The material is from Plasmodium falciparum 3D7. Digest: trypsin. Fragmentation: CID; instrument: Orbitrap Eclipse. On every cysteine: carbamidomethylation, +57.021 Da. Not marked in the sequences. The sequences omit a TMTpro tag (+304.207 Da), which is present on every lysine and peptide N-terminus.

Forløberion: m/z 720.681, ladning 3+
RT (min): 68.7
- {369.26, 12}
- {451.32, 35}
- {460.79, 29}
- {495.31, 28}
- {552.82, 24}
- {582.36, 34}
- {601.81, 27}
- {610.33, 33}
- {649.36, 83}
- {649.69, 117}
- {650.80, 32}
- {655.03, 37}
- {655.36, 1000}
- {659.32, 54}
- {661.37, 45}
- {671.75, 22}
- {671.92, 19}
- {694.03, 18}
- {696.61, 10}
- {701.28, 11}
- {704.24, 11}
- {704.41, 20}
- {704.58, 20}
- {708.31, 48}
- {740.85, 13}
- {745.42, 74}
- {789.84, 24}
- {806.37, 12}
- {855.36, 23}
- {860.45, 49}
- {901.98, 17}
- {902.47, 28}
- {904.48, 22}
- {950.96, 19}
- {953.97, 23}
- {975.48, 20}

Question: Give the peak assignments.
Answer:
- 745.42: y3
- 659.32: b6-H3PO4²⁺
- 860.45: y4
- 708.31: b6²⁺
- 451.32: y1
- 582.36: y2
- 650.80: b5²⁺
- 460.79: b3-H3PO4²⁺
- 601.81: b5-H3PO4²⁺
- 789.84: b7²⁺
- 855.36: b8²⁺
- 975.48: y5
- 740.85: b7-H3PO4²⁺
- 806.37: b8-H3PO4²⁺
- 369.26: b1²⁺

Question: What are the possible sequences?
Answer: {"KNS(ph)S(ph)DDYMK": "firm, 99%"}

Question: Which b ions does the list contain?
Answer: b1, b5, b6, b7 and b8.

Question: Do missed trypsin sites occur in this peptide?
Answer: 1 left uncut: after K1.

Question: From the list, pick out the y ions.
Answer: y1, y2, y3, y4 and y5.

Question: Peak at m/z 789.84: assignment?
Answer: The m/z 789.84 peak is b7²⁺, meaning the first 7 residues (KNSSDDY), charge 2+.